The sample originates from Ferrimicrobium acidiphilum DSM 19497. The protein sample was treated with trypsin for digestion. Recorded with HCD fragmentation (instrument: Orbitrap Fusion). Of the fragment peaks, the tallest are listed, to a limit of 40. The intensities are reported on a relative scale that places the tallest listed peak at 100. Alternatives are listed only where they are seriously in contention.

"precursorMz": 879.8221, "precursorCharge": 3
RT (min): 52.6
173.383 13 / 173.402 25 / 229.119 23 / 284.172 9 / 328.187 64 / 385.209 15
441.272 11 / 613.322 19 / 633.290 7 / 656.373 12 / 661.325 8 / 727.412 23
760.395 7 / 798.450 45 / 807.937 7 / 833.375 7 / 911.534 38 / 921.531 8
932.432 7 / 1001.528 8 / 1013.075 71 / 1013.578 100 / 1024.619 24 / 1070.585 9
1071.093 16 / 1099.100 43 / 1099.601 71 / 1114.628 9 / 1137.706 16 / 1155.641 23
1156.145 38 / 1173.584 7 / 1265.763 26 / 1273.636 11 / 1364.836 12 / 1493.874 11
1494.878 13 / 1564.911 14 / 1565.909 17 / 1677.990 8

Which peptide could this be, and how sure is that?
IDVLGDPSYLAEVQLLIAATSALHK (99%)

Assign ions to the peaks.
284.172 y2, 656.373 y6, 727.412 y7, 798.450 y8, 911.534 y9, 1024.619 y10, 1137.706 y11, 1265.763 y12, 1364.836 y13, 1493.874 y14, 1564.911 y15, 1677.990 y16, 1013.075 y19²⁺, 1070.585 y20²⁺, 1099.100 y21²⁺, 1155.641 y22²⁺, 229.119 b2, 328.187 b3, 441.272 b4, 613.322 b6, 1273.636 b12, 385.209 internal-DVLG, 661.325 internal-PSYLAE, 1013.578 y19²⁺ M+1, 1071.093 y20²⁺ M+1, 1099.601 y21²⁺ M+1, 1156.145 y22²⁺ M+1, 1494.878 y14 M+1, 1565.909 y15 M+1